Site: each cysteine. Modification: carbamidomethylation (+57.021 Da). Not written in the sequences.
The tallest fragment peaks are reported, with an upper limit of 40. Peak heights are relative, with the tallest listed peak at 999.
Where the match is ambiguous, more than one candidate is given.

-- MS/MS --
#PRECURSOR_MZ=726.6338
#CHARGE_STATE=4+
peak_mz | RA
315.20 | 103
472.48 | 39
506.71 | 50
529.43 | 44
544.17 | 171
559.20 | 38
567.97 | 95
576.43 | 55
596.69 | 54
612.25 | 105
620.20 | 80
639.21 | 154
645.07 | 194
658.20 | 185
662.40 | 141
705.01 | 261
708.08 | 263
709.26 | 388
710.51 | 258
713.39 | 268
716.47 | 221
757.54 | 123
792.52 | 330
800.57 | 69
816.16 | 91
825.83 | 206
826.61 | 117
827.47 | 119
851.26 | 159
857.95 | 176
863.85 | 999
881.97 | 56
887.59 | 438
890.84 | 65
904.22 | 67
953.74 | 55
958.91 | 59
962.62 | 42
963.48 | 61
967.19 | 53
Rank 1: unassigned
Measured neutral mass: 2902.506 Da

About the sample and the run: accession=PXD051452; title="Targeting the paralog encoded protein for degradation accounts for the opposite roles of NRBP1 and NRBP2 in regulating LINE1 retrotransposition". Source organism: Homo sapiens. CHAPS lysis, anti-NRBP1/2 or IgG immunoprecipitation on Protein G Dynabeads, 4–12% Bis-Tris gel, in-gel trypsin digestion; nanoLC C18 on LTQ Orbitrap XL (TOP5) or Orbitrap Elite (TOP25), data-dependent acquisition. Digest: trypsin. Expect fragment mass errors of up to 0.5 m/z.